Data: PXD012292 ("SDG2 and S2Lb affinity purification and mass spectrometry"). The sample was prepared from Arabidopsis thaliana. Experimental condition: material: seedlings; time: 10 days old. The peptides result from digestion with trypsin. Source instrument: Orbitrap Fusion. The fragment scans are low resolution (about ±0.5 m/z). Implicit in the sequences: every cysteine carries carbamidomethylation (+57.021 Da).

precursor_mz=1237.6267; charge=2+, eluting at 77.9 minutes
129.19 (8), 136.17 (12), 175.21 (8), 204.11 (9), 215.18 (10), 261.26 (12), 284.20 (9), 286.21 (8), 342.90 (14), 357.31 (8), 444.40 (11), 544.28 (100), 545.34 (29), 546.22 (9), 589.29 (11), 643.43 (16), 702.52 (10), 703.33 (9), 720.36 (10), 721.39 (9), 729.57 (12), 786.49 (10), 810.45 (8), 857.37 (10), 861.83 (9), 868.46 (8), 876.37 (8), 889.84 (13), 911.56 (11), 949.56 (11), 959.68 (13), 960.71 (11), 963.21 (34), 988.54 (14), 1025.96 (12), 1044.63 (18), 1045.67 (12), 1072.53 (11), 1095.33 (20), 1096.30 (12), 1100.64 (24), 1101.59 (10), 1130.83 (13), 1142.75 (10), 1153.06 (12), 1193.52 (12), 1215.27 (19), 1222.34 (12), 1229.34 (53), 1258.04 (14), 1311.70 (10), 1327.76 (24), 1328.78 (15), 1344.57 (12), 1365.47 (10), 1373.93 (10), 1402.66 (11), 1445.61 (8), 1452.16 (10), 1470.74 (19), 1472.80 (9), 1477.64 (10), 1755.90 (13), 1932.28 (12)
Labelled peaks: {"y2": 261.26, "y4": 544.28, "y5": 643.43, "y8": 959.68, "y9": 1072.53, "y12": 1470.74, "y17++": 963.21, "y18++": 1044.63, "y19++": 1095.33, "y20++": 1130.83, "b2": 215.18, "b3": 286.21, "b7": 720.36, "b13": 1402.66, "y1-H2O": 129.19, "b6-H2O": 589.29, "b7-H2O": 702.52, "immonium Y": 136.17, "y4 iso1": 545.34}
Matches:
* TLATYGINAVCTHLGCVVPWNK (good, 90%)
Mods: only the fixed ones; Elemental formula: C110H172N30O31S2; Calculated monoisotopic mass: 2473.2246 Da; Precursor mass error: +5.7 ppm